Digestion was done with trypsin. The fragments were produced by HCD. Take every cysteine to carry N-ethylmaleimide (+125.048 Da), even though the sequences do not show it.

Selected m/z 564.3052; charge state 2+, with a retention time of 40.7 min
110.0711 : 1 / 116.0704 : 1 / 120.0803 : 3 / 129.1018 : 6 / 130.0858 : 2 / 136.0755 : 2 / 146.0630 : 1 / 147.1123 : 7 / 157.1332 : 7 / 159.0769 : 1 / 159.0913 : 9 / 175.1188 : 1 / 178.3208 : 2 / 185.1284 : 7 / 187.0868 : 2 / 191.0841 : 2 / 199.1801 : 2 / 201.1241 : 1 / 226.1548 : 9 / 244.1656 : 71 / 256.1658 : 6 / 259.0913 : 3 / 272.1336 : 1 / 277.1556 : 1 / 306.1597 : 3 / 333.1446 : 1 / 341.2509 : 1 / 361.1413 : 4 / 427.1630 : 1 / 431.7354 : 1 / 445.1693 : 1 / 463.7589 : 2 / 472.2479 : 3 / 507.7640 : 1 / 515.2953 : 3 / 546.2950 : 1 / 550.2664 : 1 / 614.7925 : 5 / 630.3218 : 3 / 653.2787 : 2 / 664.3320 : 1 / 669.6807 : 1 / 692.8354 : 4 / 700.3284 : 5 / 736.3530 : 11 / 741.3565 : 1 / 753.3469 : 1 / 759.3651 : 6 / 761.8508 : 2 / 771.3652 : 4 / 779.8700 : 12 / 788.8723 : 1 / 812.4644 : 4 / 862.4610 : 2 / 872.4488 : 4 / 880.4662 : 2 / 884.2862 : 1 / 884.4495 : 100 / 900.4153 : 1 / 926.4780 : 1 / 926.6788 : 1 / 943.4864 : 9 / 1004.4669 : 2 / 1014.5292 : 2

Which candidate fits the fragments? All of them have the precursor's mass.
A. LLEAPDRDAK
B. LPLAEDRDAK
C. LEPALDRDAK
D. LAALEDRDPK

Answer: D (LAALEDRDPK). b and y ions matched: 3 for A, 3 for B, 3 for C and 13 for D.

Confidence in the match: 0.99
Fragment ions:
| m/z | ion |
|---|---|
| 129.10 | y_1-H2O |
| 130.09 | y_1-NH3 |
| 147.11 | y_1 |
| 157.13 | a_2 |
| 185.13 | b_2 |
| 226.15 | y_2-H2O |
| 244.17 | y_2 |
| 256.17 | b_3 |
| 272.13 | internal-DR |
| 472.25 | y_8^2+ |
| 507.76 | y_9^2+ |
| 515.30 | y_4 |
| 630.32 | y_5 |
| 741.36 | y_6-H2O |
| 759.37 | y_6 |
| 872.45 | y_7 |
| 884.45 | b_8 |
| 943.49 | y_8 |
| 1014.53 | y_9 |